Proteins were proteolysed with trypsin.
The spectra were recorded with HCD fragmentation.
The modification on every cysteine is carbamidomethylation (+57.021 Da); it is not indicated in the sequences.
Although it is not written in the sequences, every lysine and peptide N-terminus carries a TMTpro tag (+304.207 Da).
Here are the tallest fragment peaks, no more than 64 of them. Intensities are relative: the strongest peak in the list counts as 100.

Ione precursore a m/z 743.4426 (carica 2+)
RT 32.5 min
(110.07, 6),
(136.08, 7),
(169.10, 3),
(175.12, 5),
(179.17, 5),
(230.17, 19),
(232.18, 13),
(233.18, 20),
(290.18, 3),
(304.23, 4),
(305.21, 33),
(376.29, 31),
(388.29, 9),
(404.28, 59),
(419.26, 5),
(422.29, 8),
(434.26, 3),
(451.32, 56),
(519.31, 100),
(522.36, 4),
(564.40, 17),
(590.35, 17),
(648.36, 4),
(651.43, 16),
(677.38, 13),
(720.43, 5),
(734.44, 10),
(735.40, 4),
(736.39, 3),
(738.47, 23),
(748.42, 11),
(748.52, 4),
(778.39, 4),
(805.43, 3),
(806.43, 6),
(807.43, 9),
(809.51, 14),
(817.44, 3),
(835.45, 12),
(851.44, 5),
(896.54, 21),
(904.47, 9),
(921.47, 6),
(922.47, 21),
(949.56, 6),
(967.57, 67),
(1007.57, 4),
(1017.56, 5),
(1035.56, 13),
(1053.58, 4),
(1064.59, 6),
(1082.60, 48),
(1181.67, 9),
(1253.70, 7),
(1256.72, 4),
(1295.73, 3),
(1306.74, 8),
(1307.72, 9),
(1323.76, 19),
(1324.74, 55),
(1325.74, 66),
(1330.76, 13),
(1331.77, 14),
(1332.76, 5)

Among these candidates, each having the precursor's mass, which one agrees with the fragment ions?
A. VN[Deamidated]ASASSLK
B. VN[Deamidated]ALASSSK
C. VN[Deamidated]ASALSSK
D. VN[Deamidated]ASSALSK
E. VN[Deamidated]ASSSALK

A
How many b and y ions match? 16 for A, 8 for B, 12 for C, 12 for D and 13 for E.

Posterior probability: 99%
Ions assigned: 519.31 = b(2), 967.57 = y(7), 404.28 = b(1), 451.32 = y(1), 1082.60 = y(8), 305.21 = cleaved tag, 376.29 = a(1), 738.47 = y(4), 922.47 = b(7), 896.54 = y(6), 590.35 = b(3), 564.40 = y(2), 651.43 = y(3), 809.51 = y(5), 677.38 = b(4), 1035.56 = b(8), 835.45 = b(6), 748.42 = b(5), 734.44 = p-H2O²⁺, 904.47 = b(7)-H2O, 1064.59 = y(8)-H2O, 949.56 = y(7)-H2O, 1017.56 = b(8)-H2O, 1007.57 = a(8), 817.44 = b(6)-H2O